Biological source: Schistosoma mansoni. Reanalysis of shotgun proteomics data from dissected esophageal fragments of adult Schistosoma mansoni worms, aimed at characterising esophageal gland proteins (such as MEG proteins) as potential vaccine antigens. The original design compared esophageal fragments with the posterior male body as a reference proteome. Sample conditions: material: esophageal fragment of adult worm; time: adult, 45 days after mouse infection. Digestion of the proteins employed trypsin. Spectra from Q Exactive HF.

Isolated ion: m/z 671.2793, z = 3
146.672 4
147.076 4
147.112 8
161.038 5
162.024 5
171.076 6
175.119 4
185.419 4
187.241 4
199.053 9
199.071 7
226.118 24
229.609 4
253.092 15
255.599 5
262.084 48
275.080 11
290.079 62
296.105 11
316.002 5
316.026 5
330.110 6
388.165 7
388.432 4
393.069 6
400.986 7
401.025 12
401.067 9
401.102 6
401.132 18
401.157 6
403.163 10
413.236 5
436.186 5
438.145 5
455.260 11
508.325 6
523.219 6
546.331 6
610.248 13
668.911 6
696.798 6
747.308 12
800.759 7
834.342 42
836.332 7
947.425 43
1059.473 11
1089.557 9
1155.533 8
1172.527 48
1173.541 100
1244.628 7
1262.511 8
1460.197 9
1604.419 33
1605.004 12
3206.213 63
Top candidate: C(cam)ELNC(cam)YPQLSHSSC(cam)EK, 99%
Modifications: carbamidomethylation on C1, carbamidomethylation on C5 and carbamidomethylation on C14
Error: -3.6 ppm
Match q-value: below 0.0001
Neutral mass: 2010.816 Da
Order not shown by the fragments: C1-E2, N4-Y6, P7-Q8, C14-E15
Fragment matches: 290.079 b2; 1172.527 y10; 262.084 a2; 947.425 y8; 834.342 y7; 610.248 y5; 747.308 y6; 403.163 b3; 147.112 y1; 388.165 internal LNC(cam); 523.219 y4; 436.186 y3; 438.145 internal NC(cam)Y